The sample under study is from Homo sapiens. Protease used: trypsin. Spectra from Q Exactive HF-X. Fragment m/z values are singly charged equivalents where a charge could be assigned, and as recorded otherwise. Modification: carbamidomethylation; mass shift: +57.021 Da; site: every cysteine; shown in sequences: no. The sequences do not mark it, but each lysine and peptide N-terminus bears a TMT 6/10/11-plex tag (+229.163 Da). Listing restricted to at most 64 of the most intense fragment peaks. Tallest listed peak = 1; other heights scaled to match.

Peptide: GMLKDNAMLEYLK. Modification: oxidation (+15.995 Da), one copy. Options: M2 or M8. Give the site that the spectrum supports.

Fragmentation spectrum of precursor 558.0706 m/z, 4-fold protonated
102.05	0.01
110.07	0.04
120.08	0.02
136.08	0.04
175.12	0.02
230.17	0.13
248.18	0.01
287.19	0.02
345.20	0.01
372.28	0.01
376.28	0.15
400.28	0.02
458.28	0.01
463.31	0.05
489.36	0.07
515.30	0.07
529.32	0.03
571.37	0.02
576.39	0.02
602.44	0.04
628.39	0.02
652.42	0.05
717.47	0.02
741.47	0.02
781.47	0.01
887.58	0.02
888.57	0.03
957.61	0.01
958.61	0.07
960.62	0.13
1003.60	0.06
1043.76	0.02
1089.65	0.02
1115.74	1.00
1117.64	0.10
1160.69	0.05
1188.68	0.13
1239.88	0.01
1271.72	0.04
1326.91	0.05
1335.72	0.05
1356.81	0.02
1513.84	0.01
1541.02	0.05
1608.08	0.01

The site is M8, and the peptide is written GMLKDNAM(ox)LEYLK. The ion evidence from b(5) at 1003.60, b(6) at 1117.64 and b(7) at 1188.68 matches a modified M8 and not a modification on M2.

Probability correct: 98%
Interpreted peaks: y(1) (376.28) | y(2) (489.36) | y(3) (652.42) | y(4) (781.47) | b(1) (287.19) | b(4) (888.57) | b(5) (1003.60) | b(6) (1117.64) | b(7) (1188.68) | b(8) (1335.72) | b(8)-CH4SO (1271.72) | b(10)-CH4SO (1513.84) | a(6) (1089.65) | a(7) (1160.69) | imm E (102.05) | imm Y (136.08) | whole tag (230.17)